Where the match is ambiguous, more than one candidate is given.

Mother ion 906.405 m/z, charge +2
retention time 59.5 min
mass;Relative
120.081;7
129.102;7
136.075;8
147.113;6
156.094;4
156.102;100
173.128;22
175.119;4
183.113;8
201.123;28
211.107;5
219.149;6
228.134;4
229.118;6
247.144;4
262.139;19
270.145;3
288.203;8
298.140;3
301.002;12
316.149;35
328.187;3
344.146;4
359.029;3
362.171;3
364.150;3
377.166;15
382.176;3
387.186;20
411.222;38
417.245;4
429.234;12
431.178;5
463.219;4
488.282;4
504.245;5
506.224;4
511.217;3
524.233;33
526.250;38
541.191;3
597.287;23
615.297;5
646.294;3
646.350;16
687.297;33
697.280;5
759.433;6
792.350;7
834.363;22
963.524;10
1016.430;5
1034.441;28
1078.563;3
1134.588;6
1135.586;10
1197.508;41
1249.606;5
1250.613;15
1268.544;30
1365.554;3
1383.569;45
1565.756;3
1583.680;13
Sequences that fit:
  EVK(lac)DAYEAFYFDDK - 90%
Modifications: lactylation on K3
Formula: C84H114N16O29
Calculated mass: 1810.7938 Da
Share of listed intensity explained: 65%
Bonds covered: 11 of 13
Observed mass: 1810.795 Da
Ions assigned:
y1 147.113
y2 262.139
y3 377.166
y4 524.233
y5 687.297
y6 834.363
y8 1034.441
y9 1197.508
y10 1268.544
y11 1383.569
y12 1583.680
y12²⁺ 792.350
b2 229.118
b3 429.234
b5 615.297
y1-H2O 129.102
y4-H2O 506.224
y8-H2O 1016.430
y11-H2O 1365.554
b2-H2O 211.107
b3-H2O 411.222
b4-H2O 526.250
b5-H2O 597.287
a2 201.123
int K(lac)D 316.149
int AYE 364.150
int AFY 382.176
int K(lac)DA 387.186
int YEAF 511.217
int YFDD 541.191
F immonium 120.081
Y immonium 136.075

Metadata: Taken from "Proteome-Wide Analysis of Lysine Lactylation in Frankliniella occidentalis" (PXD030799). Taxon: Frankliniella sp. BIOUG14947-G11. Recorded for this sample: material: whole insect; extract: anti-lactyllysine immunoaffinity enrichment. Enzymatic digestion was performed using trypsin. The mass spectrometer used was Q Exactive HF, with HCD as the fragmentation method.